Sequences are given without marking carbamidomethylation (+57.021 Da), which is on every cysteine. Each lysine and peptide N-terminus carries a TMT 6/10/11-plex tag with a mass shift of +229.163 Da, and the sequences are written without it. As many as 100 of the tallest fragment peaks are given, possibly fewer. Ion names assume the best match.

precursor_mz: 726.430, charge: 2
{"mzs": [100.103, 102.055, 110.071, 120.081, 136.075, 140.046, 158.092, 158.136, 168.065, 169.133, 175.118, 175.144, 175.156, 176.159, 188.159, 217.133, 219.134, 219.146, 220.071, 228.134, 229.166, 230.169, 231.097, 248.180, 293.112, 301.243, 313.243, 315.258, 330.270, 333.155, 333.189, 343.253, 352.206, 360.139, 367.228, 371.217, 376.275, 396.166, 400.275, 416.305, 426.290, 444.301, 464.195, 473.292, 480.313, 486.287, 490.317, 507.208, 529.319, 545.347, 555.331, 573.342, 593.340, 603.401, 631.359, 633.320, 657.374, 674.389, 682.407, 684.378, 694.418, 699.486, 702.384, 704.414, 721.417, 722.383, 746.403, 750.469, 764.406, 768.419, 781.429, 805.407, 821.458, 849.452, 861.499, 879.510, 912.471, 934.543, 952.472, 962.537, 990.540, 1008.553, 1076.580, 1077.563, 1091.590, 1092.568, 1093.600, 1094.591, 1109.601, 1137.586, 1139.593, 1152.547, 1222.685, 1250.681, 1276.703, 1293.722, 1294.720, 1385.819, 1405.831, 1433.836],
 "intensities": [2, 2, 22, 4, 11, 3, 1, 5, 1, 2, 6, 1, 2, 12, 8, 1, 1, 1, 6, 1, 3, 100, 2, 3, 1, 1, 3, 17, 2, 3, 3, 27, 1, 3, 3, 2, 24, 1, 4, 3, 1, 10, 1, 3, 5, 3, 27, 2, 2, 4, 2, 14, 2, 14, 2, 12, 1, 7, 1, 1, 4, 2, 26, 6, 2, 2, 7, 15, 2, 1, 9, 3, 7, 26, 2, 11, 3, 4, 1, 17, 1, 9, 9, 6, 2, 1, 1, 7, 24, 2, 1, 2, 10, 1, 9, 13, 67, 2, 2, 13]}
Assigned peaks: 230.169 tag ion, 490.317 y2, 343.253 b1, 702.384 b4, 849.452 b5, 1109.601 y7, 376.275 y1, 315.258 a1, 962.537 b6, 750.469 y4, 573.342 b3, 603.401 y3, 879.510 y5, 444.301 b2, 1076.580 b7, 1008.553 y6, 674.389 a4, 821.458 a5, 120.081 F immonium, 545.347 a3, 934.543 a6, 473.292 y2-NH3, 360.139 int TEE, 367.228 y4-NH3++, 416.305 a2, 555.331 b3-H2O, 102.055 E immonium, 1091.590 y7-H2O, 507.208 int TEEF, 861.499 y5-H2O, 1092.568 y7-NH3, 684.378 b4-H2O, 990.540 y6-H2O, 426.290 b2-H2O
Ranking:
1) LTEEFINK: 99%
Formula: C61[13C]8H112N12[15N]2O19 | Bonds covered: 7 of 7 | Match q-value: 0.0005 | Neutral mass: 1450.845 Da | Order not shown by the fragments: none

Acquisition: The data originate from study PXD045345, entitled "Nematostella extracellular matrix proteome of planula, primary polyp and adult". The sample is from Nematostella vectensis. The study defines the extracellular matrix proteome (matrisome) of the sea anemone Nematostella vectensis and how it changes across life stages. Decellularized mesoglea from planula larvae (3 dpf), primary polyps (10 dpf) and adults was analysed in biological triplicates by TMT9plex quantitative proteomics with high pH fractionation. Sample conditions: material: decellularized mesoglea (extracellular matrix). Digest: trypsin. Instrument: Q Exactive.